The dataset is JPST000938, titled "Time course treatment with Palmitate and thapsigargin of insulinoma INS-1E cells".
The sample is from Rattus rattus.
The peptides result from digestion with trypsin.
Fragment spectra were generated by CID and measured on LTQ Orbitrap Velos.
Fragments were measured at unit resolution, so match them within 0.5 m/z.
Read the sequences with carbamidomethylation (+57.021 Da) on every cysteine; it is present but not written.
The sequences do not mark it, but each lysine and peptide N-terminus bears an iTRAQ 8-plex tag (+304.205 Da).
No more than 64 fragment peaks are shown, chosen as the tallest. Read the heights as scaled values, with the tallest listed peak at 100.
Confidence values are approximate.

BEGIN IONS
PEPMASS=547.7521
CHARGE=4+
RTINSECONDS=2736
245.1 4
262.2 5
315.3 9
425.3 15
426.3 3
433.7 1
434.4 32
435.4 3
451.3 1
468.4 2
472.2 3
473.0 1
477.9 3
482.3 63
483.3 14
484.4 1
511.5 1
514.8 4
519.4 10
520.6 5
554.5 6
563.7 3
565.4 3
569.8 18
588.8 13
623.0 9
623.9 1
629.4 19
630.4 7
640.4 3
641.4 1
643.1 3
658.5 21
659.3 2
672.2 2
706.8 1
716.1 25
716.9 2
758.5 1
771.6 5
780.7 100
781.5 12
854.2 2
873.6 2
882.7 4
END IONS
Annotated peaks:
y2 +SR: 262.2
y3 +Y: 425.3
y4 +G: 482.3
y5 +F: 629.4
y5²⁺: 315.3
y6 +E: 758.5
b1 +Y: 468.4
b3 +GD: 640.4
b7²⁺: 565.4
b8²⁺ +D: 623.0
b9²⁺ +A: 658.5
b10²⁺ +D: 716.1
b11²⁺ +E: 780.7
b13²⁺ +FG: 882.7
y2-NH3: 245.1
b11-H2O²⁺: 771.6
y3 13C: 426.3
y4 13C: 483.3
y5 13C: 630.4
b3 13C: 641.4
ID: YGDFRADDADEFGYSR 0.99
PTMs: only the fixed ones; Formula: C89[13C]7H134N25[15N]O33; Mass error: -0.9 ppm; Matched intensity: 70%; Backbone bonds with an ion: 10 of 15; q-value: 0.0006